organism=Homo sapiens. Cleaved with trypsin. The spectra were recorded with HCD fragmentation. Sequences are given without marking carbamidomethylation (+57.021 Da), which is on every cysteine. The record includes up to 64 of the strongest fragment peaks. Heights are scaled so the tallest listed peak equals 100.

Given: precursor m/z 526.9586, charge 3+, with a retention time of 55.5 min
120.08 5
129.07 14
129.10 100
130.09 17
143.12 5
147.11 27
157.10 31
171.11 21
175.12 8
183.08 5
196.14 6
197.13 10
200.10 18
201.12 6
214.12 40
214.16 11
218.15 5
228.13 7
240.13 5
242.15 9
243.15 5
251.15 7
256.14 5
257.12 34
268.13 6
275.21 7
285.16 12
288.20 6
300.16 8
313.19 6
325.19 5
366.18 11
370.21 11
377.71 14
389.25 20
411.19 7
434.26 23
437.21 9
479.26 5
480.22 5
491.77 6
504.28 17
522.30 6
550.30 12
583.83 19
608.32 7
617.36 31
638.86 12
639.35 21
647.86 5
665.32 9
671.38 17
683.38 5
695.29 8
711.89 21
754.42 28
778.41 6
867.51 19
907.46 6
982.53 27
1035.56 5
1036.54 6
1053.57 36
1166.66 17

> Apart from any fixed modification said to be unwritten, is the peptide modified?
Yes, list carbamylation on the N-terminus.

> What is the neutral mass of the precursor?
1577.854 Da, the result of (m/z minus 1.00728) times 3.

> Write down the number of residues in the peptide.
Length: 14 residues.

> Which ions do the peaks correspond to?
a1 129.10; b2 214.12; y9 1053.57; int(GAQ) 257.12; b1 157.10; y5 617.36; y6 754.42; y1 147.11; y8 982.53; y7^2 434.26; y11-17^2 639.35; y13^2 711.89; y3 389.25; y7 867.51; y10^2 583.83; int(AQ) 200.10; y1-17 130.09; y4 504.28; y10 1166.66; y6^2 377.71; int(GA) 129.07; y11-18^2 638.86; b3 285.16; int(QL-28) 214.16; int(DLH) 366.18; int(GAQL) 370.21; int(ADLH) 437.21; int(QL) 242.15; int(LAD) 300.16; int(LH) 251.15; y2 275.21; int(AQL) 313.19; y9-17 1036.54; y8^2 491.77; y12^2 683.38; y11^2 647.86; int(DLHL) 479.26; int(HLDN) 480.22; int(NK) 243.15; y9-18 1035.56

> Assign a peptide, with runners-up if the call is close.
(+43.01)-LGAQLADLHLDNKK, probability 99%